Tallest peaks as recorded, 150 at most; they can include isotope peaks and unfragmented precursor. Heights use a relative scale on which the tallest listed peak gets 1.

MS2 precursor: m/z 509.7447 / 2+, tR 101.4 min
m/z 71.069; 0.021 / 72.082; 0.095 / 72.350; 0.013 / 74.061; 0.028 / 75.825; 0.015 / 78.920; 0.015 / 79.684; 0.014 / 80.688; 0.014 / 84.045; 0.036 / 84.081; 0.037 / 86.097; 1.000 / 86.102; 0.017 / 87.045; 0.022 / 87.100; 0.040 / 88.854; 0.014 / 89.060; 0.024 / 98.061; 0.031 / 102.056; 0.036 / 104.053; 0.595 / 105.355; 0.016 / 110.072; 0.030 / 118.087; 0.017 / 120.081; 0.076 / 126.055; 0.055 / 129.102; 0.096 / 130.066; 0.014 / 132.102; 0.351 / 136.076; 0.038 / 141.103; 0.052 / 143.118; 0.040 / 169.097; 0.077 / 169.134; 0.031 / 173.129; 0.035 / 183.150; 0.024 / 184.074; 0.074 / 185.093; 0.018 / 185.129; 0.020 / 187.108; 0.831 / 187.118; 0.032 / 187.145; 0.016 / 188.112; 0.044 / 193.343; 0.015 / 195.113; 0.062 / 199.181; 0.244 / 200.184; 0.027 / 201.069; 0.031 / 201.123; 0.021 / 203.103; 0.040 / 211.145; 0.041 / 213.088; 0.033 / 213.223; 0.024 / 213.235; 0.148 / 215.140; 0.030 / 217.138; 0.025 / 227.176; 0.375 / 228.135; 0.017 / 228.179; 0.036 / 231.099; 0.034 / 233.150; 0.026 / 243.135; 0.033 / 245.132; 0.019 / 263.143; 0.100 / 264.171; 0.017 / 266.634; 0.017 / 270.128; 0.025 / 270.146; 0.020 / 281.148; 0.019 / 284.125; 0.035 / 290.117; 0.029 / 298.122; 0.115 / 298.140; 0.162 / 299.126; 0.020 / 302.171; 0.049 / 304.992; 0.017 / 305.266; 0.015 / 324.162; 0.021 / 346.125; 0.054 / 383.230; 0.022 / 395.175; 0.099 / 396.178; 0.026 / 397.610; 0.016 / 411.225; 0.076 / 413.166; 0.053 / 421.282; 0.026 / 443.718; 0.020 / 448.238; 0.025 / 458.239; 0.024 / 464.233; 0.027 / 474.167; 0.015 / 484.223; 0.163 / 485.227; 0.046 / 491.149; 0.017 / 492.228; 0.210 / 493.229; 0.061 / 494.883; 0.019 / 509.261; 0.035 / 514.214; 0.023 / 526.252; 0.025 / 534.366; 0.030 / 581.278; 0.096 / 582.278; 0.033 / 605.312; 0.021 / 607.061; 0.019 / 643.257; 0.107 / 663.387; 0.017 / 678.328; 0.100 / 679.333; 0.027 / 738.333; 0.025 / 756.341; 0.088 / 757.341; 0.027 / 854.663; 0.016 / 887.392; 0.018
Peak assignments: [(132.102, "y1 +L"), (263.143, "y2 +M"), (231.099, "b2 +TE"), (346.125, "b3 +D"), (514.214, "b5 +PA"), (643.257, "b6 +E"), (756.341, "b7 +L"), (245.132, "y2-H2O"), (213.088, "b2-H2O"), (738.333, "b7-H2O"), (74.061, "a1"), (203.103, "a2"), (284.125, "int(DPA)"), (298.140, "int(PAE)"), (411.225, "int(PAEL)"), (413.166, "int(EDPA)"), (84.045, "immonium E-H2O"), (86.097, "immonium L/I"), (102.056, "immonium E"), (104.053, "immonium M"), (87.100, "immonium L/I M+1"), (757.341, "b7 M+1")]
Interpretation: TEDPAELML
Confidence in the match: 0.99
PTMs: none | Molecular formula: C43H71N9O17S | Calculated mass: 1017.4689 Da | Mass error: +5.9 ppm | Intensity explained: 38% | Cleavages seen: 6 of 8 | From protein: Ribosomal biogenesis protein LAS1L (LAS1L, Q9Y4W2) | Measured neutral mass: 1017.475 Da | Residues whose order the peaks leave open: T1-E2, P4-A5

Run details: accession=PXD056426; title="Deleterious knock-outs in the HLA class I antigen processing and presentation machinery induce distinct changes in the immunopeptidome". The material is from Homo sapiens. Sample conditions: strain: HAP1; material: cultured cells; extract: HLA class I immunopeptides (W6/32 immunoprecipitation). Keep in mind that nobody digested this sample with a protease before measuring it. The peptide ions were fragmented by HCD; the mass spectrometer was Q Exactive HF.